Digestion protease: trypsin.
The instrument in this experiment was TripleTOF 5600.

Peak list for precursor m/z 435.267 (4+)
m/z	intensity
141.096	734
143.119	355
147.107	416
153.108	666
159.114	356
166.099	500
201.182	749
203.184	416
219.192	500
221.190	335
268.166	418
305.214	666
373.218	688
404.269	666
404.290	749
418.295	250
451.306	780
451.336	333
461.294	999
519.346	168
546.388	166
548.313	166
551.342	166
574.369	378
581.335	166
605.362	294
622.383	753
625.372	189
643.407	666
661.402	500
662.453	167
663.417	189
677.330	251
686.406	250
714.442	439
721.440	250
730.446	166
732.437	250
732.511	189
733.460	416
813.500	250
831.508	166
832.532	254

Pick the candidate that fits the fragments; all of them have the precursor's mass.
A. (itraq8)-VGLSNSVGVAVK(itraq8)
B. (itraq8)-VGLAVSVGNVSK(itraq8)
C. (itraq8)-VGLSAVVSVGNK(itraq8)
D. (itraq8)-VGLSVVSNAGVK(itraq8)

The answer is C. The b and y ion matches total 5 for A, 5 for B, 9 for C and 5 for D.

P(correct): 90%
Matched peaks: 461.294 is b2 | 451.306 is y1 | 622.383 is y3 | 404.290 is b1 | 643.407 is b4-H2O | 661.402 is b4 | 714.442 is b5-H2O | 574.369 is b3 | 605.362 is y3-NH3 | 721.440 is y4 | 732.437 is b5 | 813.500 is b6-H2O | 546.388 is a3 | 548.313 is y2-NH3 | 831.508 is b6